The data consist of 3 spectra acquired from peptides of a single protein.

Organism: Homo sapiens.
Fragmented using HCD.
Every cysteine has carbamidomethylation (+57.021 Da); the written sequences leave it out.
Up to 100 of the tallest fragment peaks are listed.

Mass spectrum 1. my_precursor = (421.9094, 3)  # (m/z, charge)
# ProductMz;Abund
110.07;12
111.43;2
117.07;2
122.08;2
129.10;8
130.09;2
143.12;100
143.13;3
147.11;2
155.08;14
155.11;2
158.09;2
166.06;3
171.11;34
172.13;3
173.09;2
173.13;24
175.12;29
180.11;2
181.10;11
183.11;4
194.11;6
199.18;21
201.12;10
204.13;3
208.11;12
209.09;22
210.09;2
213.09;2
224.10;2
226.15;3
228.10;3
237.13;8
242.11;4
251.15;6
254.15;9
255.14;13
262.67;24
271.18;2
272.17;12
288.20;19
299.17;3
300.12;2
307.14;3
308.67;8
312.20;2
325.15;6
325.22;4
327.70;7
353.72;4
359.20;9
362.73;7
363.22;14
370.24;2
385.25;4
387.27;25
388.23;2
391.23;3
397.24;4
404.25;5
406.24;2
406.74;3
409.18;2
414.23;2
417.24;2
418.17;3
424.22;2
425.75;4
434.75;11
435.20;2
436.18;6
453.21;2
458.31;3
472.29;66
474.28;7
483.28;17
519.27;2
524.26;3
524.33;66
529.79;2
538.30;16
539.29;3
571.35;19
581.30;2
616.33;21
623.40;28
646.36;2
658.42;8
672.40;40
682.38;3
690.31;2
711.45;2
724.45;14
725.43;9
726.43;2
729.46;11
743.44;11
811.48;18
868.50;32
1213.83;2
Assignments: 175.12 (y(1)), 288.20 (y(2)), 387.27 (y(3)), 524.33 (y(4)), 262.67 (y(4)^2), 623.40 (y(5)), 312.20 (y(5)^2), 724.45 (y(6)), 362.73 (y(6)^2), 811.48 (y(7)), 406.24 (y(7)^2), 868.50 (y(8)), 434.75 (y(8)^2), 483.28 (y(9)^2), 171.11 (b(2)), 299.17 (b(3)), 158.09 (y(1)-NH3), 370.24 (y(3)-NH3), 353.72 (y(6)-H2O^2), 397.24 (y(7)-H2O^2), 425.75 (y(8)-H2O^2), 474.28 (y(9)-H2O^2), 538.30 (y(10)-H2O^2), 143.12 (a(2)), 271.18 (a(3)), 155.08 (internal-PG), 173.13 (internal-TV-CO), 183.11 (internal-TV-H2O), 201.12 (internal-TV), 224.10 (internal-PGS-H2O), 237.13 (internal-VH), 242.11 (internal-PGS), 110.07 (imm. H)
Candidate sequences:
1. GIQPGSTVHVLR [very high, 99%]

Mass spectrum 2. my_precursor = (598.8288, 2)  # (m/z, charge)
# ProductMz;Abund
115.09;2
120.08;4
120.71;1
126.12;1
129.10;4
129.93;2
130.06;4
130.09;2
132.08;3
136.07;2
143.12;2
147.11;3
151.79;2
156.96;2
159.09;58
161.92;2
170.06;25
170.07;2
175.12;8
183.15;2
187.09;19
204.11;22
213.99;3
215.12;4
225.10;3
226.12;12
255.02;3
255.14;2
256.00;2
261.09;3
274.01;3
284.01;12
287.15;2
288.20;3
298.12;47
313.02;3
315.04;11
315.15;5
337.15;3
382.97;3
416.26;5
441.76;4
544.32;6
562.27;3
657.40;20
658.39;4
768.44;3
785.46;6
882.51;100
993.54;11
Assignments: 175.12 (y(1)), 288.20 (y(2)), 416.26 (y(3)), 544.32 (y(4)), 657.40 (y(5)), 785.46 (y(6)), 882.51 (y(7)), 441.76 (y(7)^2), 315.15 (b(2)), 768.44 (y(6)-NH3), 993.54 (y(8)-NH3), 298.12 (b(2)-NH3), 287.15 (a(2)), 226.12 (internal-QP), 159.09 (imm. W)
Candidate sequences:
1. WQPQLQQLR [very high, 99%]

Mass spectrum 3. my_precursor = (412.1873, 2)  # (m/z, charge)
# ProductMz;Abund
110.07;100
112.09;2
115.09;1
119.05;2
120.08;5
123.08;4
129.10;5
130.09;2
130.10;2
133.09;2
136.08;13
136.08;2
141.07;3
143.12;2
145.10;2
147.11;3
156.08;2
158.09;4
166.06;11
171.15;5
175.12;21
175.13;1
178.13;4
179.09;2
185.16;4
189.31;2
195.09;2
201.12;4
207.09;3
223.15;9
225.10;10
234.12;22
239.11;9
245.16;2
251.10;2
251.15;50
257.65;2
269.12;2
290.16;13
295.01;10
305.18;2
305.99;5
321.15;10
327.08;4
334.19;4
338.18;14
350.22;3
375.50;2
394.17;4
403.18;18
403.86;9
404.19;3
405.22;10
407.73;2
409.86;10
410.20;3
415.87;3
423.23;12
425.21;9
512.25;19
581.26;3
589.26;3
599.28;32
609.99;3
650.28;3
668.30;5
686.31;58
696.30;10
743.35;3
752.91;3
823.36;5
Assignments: 175.12 (y(1)), 338.18 (y(2)), 425.21 (y(3)), 512.25 (y(4)), 599.28 (y(5)), 686.31 (y(6)), 225.10 (b(2)), 158.09 (y(1)-NH3), 321.15 (y(2)-NH3), 581.26 (y(5)-H2O), 668.30 (y(6)-H2O), 207.09 (b(2)-H2O), 403.18 (prec-H2O^2), 823.36 (prec), 251.10 (internal-SY), 110.07 (imm. H), 112.09 (imm. R-NH3), 136.08 (imm. Y)
Candidate sequences:
1. HSSSSYR [very high, 99%]

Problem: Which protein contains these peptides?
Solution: Ubiquitin-like protein 7 (UBL7, Q96S82).

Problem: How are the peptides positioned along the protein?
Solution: GIQPGSTVHVLR (80-91), HSSSSYR (121-127), WQPQLQQLR (338-346).

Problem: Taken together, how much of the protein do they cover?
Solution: 7% of the protein: 28 of 380 residues.